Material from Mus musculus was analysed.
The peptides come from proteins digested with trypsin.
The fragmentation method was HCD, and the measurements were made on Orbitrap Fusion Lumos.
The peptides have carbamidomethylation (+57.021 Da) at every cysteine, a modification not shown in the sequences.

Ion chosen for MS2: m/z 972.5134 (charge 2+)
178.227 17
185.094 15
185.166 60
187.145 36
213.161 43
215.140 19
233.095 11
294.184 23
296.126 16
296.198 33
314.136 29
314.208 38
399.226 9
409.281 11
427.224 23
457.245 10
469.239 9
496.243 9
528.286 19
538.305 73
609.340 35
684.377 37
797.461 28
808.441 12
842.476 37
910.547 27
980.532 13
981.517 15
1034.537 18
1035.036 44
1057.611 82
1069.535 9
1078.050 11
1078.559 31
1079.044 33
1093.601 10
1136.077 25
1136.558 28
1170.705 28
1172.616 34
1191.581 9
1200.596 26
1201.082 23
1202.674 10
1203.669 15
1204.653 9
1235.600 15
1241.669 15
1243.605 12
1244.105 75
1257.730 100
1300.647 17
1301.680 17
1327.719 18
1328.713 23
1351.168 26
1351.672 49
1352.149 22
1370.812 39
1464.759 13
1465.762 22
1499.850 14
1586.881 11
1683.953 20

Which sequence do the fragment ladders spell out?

Precursor (2+) at m/z 972.5134: neutral mass 1943.012 Da.

y ions read from the C-terminal end; the starting point is water plus a proton (19.018):
y2 294.184: +275.166 = a gap that fits F + K (order open)
y3 457.245: +163.061 = Y
y4 528.286: +71.041 = A
y 684.377: +156.091 = a gap that fits R, or G + V (order open)
y 797.461: +113.084 = L/I
y 910.547: +113.086 = L/I
y 1057.611: +147.064 = F
y 1170.705: +113.094 = L/I
y 1257.730: +87.025 = S
y 1370.812: +113.082 = L/I
y 1499.850: +129.038 = E
y 1586.881: +87.031 = S
y 1683.953: +97.072 = P
The whole peptide (MH+) lies 260.07 above the last y ion, matching a gap that fits E + M (order open)

Reading, N- to C-terminus: {260.07}PSELSLFLL{156.091}AY{275.166} (unresolved stretches are given as masses). Leu and Ile weigh the same, so both are written L.

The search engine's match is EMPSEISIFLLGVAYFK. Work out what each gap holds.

260.07: EM, 260.083 by calculation
156.091: GV, 156.090 by calculation
275.166: FK, 275.163 by calculation
Its calculated mass is 1943.011 Da, and the precursor gives 1943.012.

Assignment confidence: 0.99
Identified fragments: 233.095 = a2+, 294.184 = y2+, 296.126 = int(PSE-H2O), 314.136 = int(PSE), 427.224 = int(PSEI), 457.245 = y3+, 528.286 = y4+, 684.377 = y6+, 797.461 = y7+, 842.476 = y15++, 910.547 = y8+, 1057.611 = y9+, 1170.705 = y10+, 1257.730 = y11+, 1370.812 = y12+, 1499.850 = y13+, 1586.881 = y14+, 1683.953 = y15+
Probable co-eluting peptide: VLTLSEDSPYETLHSFISNAVAPFFK/3 at m/z 971.50, with 213.161 = b2+, 314.208 = b3+, 538.305 = y4+, 609.340 = y5+, 980.532 = y9+, 1327.719 = y12+